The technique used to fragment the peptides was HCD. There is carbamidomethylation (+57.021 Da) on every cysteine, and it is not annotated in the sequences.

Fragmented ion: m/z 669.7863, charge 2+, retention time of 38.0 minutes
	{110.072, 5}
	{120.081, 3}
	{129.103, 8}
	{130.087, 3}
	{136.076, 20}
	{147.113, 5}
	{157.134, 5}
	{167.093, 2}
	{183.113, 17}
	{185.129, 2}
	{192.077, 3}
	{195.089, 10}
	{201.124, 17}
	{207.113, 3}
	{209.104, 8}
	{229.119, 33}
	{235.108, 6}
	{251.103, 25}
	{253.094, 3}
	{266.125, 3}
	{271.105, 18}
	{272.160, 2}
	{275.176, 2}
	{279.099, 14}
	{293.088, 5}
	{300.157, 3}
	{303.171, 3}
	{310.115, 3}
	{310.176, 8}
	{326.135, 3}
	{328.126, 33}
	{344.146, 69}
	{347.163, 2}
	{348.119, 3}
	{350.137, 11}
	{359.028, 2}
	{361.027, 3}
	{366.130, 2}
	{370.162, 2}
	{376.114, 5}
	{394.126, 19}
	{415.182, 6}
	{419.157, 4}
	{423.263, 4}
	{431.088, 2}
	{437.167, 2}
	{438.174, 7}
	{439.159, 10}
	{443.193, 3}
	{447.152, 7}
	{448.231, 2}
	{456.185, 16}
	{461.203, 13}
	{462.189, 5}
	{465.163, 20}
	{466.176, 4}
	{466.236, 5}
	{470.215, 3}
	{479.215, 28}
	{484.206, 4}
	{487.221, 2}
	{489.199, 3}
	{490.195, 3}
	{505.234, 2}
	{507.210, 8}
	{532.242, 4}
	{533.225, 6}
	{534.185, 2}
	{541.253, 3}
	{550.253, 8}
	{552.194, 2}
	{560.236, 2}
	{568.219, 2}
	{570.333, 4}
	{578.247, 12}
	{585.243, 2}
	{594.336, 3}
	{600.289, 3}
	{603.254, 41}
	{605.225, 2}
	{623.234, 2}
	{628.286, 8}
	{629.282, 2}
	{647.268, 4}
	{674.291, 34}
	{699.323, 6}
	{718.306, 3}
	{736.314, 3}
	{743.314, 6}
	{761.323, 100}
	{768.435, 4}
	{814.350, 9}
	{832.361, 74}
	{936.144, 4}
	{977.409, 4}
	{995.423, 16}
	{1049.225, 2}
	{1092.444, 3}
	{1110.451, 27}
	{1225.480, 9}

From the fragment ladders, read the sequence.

A precursor at m/z 669.7863 with charge 2+ means a neutral mass of 1337.558 Da.

Starting from water plus a proton (19.018), the y series reads from the C-terminus:
y2 271.105: +252.087 = a gap, perhaps D + H
y3 328.126: +57.021 = G
y4 456.185: +128.059 = Q
y5 603.254: +147.069 = F
y6 674.291: +71.037 = A
y7 761.323: +87.032 = S
y8 832.361: +71.038 = A
y9 995.423: +163.062 = Y
y10 1110.451: +115.028 = D
y11 1225.480: +115.029 = D
Between the last y ion and the whole peptide (MH+): 113.09 = L/I

Beginning at a proton (1.007), read the b ions from the N-terminus:
b2 229.119: +228.112 = a gap, perhaps D + L/I, or E + V, or M + P
b3 344.146: +115.027 = D
b4 507.210: +163.064 = Y
b5 578.247: +71.037 = A
b7 736.314: +158.067 = a gap, perhaps A + S, or G + T

Partial sequence: LDDYASAFQG{252.087}. Mass does not tell L from I, so L stands for either.

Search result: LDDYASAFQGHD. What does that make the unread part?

Gap 252.087 -> HD (252.086)
Whole peptide: calculated 1337.552 Da, measured 1337.558.

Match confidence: almost certain
Marked peaks:
  761.323 y7
  832.361 y8
  344.146 b3
  603.254 y5
  674.291 y6
  328.126 y3
  229.119 b2
  479.215 a4
  1110.451 y10
  251.103 DY-CO internal
  136.076 Y immonium
  465.163 DDYA internal
  394.126 DDY internal
  271.105 y2
  201.124 a2
  995.423 y9
  456.185 y4
  279.099 DY internal
  578.247 b5
  350.137 DYA internal
  439.159 y4-NH3
  195.089 GH internal
  1225.480 y11
  814.350 y8-H2O
  507.210 b4
  550.253 a5
  438.174 y4-H2O
  235.108 YA internal
  743.314 y7-H2O
  110.072 H immonium
  647.268 b6-H2O
  977.409 y9-H2O
  1092.444 y10-H2O
  326.135 b3-H2O
  310.115 y3-H2O
  470.215 FQGH internal
  207.113 YA-CO internal
  736.314 b7
  718.306 b7-H2O
  253.094 y2-H2O
  120.081 F immonium
  489.199 b4-H2O
  560.236 b5-H2O
  437.167 DYAS internal
  167.093 GH-CO internal
  585.243 y5-H2O